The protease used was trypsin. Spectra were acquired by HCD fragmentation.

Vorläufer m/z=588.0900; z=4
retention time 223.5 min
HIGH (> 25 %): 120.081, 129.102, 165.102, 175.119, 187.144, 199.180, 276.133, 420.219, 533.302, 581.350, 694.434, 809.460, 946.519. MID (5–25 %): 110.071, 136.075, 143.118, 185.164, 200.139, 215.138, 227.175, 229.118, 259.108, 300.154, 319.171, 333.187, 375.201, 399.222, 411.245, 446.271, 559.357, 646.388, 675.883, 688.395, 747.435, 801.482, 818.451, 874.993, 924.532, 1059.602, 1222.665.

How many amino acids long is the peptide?
20 residues.

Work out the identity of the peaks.
y(1) = 175.119; y(3) = 411.245; y(5) = 581.350; y(6) = 694.434; y(7) = 809.460; y(8) = 946.519; y(9) = 1059.602; y(10) = 1222.665; y(11)(2+) = 675.883; y(14)(2+) = 818.451; y(15)(2+) = 874.993; y(16)(2+) = 924.532; b(2) = 227.175; a(2) = 199.180; int. LD = 229.118; int. FQ = 276.133; int. LDA = 300.154; int. FQV = 375.201; int. VLDA = 399.222; immonium H = 110.071; immonium F = 120.081; immonium Y = 136.075

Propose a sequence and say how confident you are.
LIFQVLDAVKYLHDLGIVHR (prob. 99%)